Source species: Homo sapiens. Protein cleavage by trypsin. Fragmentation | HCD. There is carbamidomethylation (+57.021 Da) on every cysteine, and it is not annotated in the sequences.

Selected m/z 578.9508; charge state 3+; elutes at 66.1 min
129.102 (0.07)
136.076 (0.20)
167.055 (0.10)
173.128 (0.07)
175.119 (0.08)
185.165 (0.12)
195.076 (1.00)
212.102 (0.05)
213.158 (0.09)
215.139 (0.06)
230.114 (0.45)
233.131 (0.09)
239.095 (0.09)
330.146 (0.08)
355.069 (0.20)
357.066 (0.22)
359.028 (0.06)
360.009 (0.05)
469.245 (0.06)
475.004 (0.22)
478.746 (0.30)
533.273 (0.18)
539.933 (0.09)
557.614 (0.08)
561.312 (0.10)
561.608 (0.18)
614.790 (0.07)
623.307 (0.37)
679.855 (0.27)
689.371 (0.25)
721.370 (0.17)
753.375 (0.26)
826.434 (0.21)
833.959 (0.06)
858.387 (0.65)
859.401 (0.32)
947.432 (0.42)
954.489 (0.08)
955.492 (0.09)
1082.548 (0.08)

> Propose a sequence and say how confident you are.
* TQM[Oxidation]IYQQHQSWLR, firm, 99%

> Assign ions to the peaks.
175.119 y1, 561.312 y4, 689.371 y5, 826.434 y6, 954.489 y7, 1082.548 y8, 623.307 y9^2, 679.855 y10^2, 753.375 y11^2, 230.114 b2, 614.790 y9-NH3^2, 721.370 y11-CH4SO^2, 212.102 b2-H2O, 557.614 precursor-CH4SO^3, 533.273 int IYQQ, 136.076 Y immonium, 955.492 y7+i